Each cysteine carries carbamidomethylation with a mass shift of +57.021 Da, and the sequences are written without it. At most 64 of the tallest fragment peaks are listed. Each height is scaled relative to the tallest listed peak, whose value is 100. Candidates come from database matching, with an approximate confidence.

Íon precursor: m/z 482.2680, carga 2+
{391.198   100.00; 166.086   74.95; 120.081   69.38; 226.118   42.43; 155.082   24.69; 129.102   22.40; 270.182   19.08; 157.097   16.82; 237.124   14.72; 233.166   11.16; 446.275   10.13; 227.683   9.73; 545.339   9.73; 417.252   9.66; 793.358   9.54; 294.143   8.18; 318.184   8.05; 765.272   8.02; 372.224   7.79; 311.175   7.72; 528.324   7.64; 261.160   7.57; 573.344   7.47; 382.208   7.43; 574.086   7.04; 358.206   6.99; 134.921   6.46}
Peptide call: GVLFGVPGAF, probability 99%
PTMs: none
Elemental formula: C48H70N10O11
Calculated mass: 962.5226 Da
Precursor mass error: -1.1 ppm
Share of listed intensity explained: 82%
Backbone bonds with an ion: 7 of 9
Residues the ladder does not order: G1-V2, G5-V6
Fragment assignments:
y4	391.198
y1	166.086
imm F	120.081
int. PGA	226.118
int. PG	155.082
a2	129.102
b3	270.182
b2	157.097
y2	237.124
int. LF-CO	233.166
b4	417.252
y3	294.143
int. LFG	318.184
int. LF	261.160
b6	573.344

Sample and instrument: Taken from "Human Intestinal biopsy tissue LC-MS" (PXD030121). The sample was prepared from Homo sapiens. Proteins were proteolysed with trypsin. Spectra were acquired by HCD fragmentation; the instrument was Orbitrap Exploris 480.